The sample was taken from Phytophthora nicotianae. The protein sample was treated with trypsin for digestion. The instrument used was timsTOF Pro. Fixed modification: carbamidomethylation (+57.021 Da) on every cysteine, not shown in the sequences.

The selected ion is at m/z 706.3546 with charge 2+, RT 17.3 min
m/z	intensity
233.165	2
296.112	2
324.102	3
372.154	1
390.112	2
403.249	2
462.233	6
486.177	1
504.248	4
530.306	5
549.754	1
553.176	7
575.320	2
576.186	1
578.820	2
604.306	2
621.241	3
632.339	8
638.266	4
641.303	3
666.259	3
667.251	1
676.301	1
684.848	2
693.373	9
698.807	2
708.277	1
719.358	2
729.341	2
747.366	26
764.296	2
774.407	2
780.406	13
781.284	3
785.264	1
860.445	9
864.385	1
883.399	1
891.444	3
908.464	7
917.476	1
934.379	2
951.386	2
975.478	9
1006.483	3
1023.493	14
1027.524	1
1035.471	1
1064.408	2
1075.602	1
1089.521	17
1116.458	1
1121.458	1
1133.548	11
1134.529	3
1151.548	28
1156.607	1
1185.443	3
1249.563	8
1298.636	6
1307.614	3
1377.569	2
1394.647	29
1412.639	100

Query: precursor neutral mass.
1410.695 Da, which is the difference m/z − 1.00728 multiplied by 2.

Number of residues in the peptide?
11 amino acid residues.

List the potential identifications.
LFQDQSYQQVR
P(correct): 99%
Also possible: -

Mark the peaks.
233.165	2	a2
296.112	2	none
324.102	3	none
372.154	1	internal QDQ
390.112	2	none
403.249	2	none
462.233	6	none
486.177	1	none
504.248	4	b4
530.306	5	y4
549.754	1	none
553.176	7	none
575.320	2	none
576.186	1	none
578.820	2	none
604.306	2	none
621.241	3	none
632.339	8	none
638.266	4	none
641.303	3	y10-NH3++
666.259	3	none
667.251	1	none
676.301	1	none
684.848	2	none
693.373	9	y5
698.807	2	none
708.277	1	none
719.358	2	none
729.341	2	none
747.366	26	none
764.296	2	none
774.407	2	none
780.406	13	y6
781.284	3	none
785.264	1	none
860.445	9	none
864.385	1	none
883.399	1	none
891.444	3	y7-NH3
908.464	7	y7
917.476	1	none
934.379	2	none
951.386	2	none
975.478	9	none
1006.483	3	none
1023.493	14	y8
1027.524	1	none
1035.471	1	none
1064.408	2	none
1075.602	1	none
1089.521	17	none
1116.458	1	none
1121.458	1	none
1133.548	11	y9-H2O
1134.529	3	y9-NH3
1151.548	28	y9
1156.607	1	none
1185.443	3	none
1249.563	8	none
1298.636	6	none
1307.614	3	none
1377.569	2	none
1394.647	29	none
1412.639	100	none

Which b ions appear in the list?
b4.

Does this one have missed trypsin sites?
Count: 0.

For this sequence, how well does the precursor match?
theoretical_mz=706.3519; error=+3.9 ppm.